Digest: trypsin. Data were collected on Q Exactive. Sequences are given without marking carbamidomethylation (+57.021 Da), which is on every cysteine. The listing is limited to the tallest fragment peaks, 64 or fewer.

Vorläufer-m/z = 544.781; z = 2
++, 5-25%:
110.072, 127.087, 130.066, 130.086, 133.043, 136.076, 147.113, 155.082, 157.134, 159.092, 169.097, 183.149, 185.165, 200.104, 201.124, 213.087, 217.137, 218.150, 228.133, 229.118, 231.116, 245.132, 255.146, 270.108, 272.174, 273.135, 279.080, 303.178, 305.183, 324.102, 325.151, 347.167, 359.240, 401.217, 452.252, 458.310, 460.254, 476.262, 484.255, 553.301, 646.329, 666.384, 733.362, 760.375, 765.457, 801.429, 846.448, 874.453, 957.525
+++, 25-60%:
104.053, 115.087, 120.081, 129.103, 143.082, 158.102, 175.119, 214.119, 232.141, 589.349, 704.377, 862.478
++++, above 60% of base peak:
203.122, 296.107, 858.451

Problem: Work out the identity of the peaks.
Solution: 175.119 -> y_1+; 359.240 -> y_3+; 458.310 -> y_4+; 589.349 -> y_5+; 704.377 -> y_6+; 801.429 -> y_7+; 401.217 -> y_7++; 858.451 -> y_8+; 957.525 -> y_9+; 231.116 -> b_2+; 203.122 -> a_2+; 270.108 -> int. GPD; 104.053 -> imm M

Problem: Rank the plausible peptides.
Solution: MVGPDMVALR (confidence 99%)

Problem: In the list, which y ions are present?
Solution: y1, y3, y4, y5, y6, y7, y8 and y9.

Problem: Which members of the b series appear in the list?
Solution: b2.

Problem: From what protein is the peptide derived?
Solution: Phospho-2-dehydro-3-deoxyheptonate aldolase (aro-6, Q7S715), residues 1 to 10.

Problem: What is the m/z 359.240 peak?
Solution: m/z 359.240, ion y_3+, the last 3 residues (ALR), charge 1+.